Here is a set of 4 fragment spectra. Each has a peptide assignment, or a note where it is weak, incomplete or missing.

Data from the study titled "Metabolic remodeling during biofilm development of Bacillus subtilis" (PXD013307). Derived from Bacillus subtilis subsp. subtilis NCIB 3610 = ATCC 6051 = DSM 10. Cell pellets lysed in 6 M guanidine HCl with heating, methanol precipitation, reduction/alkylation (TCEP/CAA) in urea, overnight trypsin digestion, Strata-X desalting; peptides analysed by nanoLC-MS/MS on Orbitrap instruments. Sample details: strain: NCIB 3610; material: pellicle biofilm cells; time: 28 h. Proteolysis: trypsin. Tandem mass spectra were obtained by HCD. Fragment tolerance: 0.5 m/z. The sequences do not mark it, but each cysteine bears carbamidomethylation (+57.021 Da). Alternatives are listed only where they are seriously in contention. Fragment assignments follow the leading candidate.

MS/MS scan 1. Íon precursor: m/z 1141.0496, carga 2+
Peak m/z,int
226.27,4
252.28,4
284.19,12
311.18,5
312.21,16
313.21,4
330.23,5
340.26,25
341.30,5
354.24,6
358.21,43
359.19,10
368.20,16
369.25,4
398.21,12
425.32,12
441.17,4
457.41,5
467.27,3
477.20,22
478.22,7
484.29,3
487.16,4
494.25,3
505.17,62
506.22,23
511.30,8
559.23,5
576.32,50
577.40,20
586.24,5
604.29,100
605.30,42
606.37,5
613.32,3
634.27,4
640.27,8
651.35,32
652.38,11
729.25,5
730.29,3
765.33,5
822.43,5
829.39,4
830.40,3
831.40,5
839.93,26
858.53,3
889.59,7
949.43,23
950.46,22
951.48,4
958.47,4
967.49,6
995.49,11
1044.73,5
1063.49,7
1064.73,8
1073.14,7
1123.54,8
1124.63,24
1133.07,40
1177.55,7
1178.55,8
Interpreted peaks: 604.29 = b5, 505.17 = b4, 576.32 = a5, 358.21 = b3, 605.30 = b5 iso1, 651.35 = y5, 340.26 = b3-H2O, 506.22 = b4 iso1, 949.43 = y8, 477.20 = a4, 312.21 = y2, 425.32 = y3, 652.38 = y5 iso1, 359.19 = b3 iso1, 1177.55 = y10, 1063.49 = y9, 765.33 = y6, 330.23 = a3, 586.24 = b5-H2O, 829.39 = b7, 634.27 = y5-NH3, 487.16 = b4-H2O
Plausible peptides:
  HGYFVPQQFNNPSNPEIHR - almost certain, 99%
Species: Bacillus subtilis

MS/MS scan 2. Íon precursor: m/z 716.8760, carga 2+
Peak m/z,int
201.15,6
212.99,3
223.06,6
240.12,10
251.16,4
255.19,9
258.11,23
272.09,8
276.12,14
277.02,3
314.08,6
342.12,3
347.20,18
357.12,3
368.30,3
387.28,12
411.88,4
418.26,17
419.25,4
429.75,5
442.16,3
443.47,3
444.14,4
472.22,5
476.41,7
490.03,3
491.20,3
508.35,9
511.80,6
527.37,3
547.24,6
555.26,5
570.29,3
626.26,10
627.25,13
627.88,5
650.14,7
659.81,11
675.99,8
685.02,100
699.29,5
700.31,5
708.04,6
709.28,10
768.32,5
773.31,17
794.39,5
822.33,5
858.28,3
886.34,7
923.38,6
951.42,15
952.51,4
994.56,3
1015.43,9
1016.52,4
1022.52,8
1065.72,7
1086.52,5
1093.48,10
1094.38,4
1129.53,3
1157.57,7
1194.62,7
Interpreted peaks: 258.11 = y2-H2O, 347.20 = y3, 418.26 = y4, 773.31 = b7, 276.12 = y2, 387.28 = b7++, 659.81 = y12++, 626.26 = b6, 508.35 = b9++, 1015.43 = b9, 255.19 = b2-NH3, 272.09 = b2, 1157.57 = b11, 886.34 = b8, 547.24 = y5, 1086.52 = b10, 555.26 = b5, 1016.52 = b9 iso1, 419.25 = y4 iso1, 527.37 = a5, 357.12 = a3, 442.16 = b4, 1129.53 = a11, 368.30 = b3-NH3
Plausible peptides:
  DRIGLAM(ox)IEAAEK - almost certain, 99%
Species: Bacillus subtilis

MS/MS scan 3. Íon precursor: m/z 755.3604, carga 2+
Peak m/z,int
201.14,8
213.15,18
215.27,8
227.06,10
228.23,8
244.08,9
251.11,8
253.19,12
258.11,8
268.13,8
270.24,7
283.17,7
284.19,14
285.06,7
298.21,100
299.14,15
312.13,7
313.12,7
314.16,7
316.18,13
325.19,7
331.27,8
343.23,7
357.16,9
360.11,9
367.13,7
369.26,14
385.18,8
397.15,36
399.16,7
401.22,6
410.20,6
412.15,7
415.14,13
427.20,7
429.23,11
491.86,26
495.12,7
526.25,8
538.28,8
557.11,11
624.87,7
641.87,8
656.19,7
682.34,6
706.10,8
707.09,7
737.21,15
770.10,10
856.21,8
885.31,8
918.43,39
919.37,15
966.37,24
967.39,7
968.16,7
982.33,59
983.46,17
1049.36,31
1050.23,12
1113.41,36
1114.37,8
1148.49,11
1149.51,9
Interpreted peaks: 298.21 = b3, 982.33 = y8, 1113.41 = y9, 397.15 = b4, 491.86 = y8++, 983.46 = y8 iso1, 369.26 = a4, 557.11 = y9++, 770.10 = y6, 1114.37 = y9 iso1, 885.31 = y7, 538.28 = y4, 270.24 = a3
Plausible peptides:
  AILVMPDTMSM(ox)ER - more likely than not, 80%
  AILVMPDTM(ox)SMER - less likely, 15%
Species: Bacillus subtilis

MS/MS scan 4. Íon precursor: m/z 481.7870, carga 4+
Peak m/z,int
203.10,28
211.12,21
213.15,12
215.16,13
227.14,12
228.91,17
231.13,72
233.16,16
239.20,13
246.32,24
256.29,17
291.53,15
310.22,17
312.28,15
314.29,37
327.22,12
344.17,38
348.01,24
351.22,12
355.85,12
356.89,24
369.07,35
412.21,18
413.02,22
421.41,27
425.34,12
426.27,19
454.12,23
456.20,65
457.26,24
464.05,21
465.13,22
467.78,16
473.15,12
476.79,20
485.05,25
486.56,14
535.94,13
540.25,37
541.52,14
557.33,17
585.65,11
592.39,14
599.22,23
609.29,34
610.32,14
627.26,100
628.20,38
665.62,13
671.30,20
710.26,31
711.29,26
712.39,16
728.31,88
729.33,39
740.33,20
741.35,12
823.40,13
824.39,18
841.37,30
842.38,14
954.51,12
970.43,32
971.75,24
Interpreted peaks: 627.26 = b6 or b12++, 728.31 = y7, 456.20 = y4, 729.33 = y7 iso1, 540.25 = b5, 314.29 = b6++, 609.29 = b6-H2O or y17+++, 970.43 = b9, 841.37 = y8 or b8, 421.41 = y8++ or b8++, 457.26 = y4 iso1, 599.22 = b11++ or a6, 671.30 = y6, 740.33 = b7, 426.27 = b4, 824.39 = b8-NH3 or y8-NH3, 557.33 = y5, 823.40 = b8-H2O or y8-H2O, 741.35 = b7 iso1, 954.51 = y9
Plausible peptides:
  VRVANSITELIGNTPIVK - almost certain, 99%
Species: Bacillus subtilis